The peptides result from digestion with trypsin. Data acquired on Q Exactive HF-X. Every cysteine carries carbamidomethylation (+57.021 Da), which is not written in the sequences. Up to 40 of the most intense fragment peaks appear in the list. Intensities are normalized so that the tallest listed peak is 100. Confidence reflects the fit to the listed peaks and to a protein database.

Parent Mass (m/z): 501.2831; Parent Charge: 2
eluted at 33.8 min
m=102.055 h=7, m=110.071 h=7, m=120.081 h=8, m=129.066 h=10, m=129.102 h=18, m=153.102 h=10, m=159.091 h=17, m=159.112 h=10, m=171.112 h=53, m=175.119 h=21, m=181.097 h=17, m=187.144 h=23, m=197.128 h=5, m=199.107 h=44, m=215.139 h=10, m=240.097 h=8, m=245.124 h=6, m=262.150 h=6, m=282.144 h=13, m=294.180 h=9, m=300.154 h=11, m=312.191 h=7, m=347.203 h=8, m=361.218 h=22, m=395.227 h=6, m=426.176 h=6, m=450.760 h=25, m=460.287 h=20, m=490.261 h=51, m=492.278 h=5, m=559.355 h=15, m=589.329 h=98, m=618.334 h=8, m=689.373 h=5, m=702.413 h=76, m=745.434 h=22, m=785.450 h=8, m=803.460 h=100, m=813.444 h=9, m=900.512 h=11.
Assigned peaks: y4 = 460.29, y5 = 589.33, y6 = 702.41, y7 = 803.46, y8 = 900.51, y8^2 = 450.76, b2 = 199.11, b3 = 300.15, y1-H2O = 129.10, y7-H2O = 785.45, b2-H2O = 181.10, b3-H2O = 282.14, b4-H2O = 395.23, a2 = 171.11, parent-H2O^2 = 492.28, int TL-CO = 187.14, int TL-H2O = 197.13, int TL = 215.14, int PTL-H2O = 294.18, int PTL = 312.19, imm(E) = 102.06
Proposed peptide: TPTLEKQGK
Estimated confidence: secure, 99%
Error: -3.7 ppm; Order not shown by the fragments: K6-K9